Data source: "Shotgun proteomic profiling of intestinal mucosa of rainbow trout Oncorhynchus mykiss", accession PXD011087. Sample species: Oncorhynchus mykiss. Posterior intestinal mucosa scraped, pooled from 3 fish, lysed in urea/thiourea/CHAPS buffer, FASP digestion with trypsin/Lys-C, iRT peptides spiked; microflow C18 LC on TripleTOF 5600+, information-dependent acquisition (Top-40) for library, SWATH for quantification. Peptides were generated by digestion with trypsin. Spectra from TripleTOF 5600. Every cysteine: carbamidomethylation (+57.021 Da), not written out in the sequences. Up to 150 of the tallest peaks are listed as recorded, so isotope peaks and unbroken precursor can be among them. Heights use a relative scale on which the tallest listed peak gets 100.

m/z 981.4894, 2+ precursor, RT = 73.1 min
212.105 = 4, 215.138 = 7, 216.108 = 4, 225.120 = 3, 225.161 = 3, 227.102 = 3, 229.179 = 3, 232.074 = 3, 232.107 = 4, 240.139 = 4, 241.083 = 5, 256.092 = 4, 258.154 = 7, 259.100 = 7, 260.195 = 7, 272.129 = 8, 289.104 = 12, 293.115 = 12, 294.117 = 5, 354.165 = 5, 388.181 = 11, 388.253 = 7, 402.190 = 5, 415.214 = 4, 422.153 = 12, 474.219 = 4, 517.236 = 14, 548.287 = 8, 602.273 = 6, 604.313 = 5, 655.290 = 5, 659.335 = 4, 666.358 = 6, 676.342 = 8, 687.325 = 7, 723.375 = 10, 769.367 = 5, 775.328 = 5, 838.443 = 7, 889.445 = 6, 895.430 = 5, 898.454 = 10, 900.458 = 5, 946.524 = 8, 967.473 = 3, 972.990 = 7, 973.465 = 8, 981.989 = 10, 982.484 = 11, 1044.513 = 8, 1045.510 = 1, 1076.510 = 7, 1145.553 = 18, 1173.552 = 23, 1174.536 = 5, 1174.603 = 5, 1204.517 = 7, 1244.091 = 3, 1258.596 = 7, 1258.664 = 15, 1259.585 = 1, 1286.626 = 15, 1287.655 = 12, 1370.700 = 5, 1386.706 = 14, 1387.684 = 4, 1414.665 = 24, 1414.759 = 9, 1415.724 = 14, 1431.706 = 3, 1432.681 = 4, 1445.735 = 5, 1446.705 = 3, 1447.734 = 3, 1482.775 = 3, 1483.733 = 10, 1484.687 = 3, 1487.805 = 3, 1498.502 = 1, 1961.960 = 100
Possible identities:
#1 [-17.0265]-QIYEEELRELQCQIK (confident, 99%)
PTMs: cyclisation to pyroglutamate on the N-terminus; Calculated mass: 1960.9564 Da; Mass error: +4.0 ppm; Explained intensity: 42%; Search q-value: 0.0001; Precursor neutral mass: 1960.964 Da; Residues whose order the peaks leave open: Q1-I2, L7-R8, I14-K15
Peak annotations: y(2)+ = 260.20; y(3)+ = 388.25; y(4)+ = 548.29; y(5)+ = 676.34; y(11)+ = 1445.74; y(11)++ = 723.38; b(2)+ = 225.12; b(3)+ = 388.18; b(4)+ = 517.24; b(6)+ = 775.33; b(8)+ = 1044.51; b(9)+ = 1173.55; b(10)+ = 1286.63; b(11)+ = 1414.67; y(7)-H2O+ = 900.46; precursor-NH3++ = 972.99; precursor+ = 1961.96; int. YEE = 422.15; b(8)+ 13C = 1045.51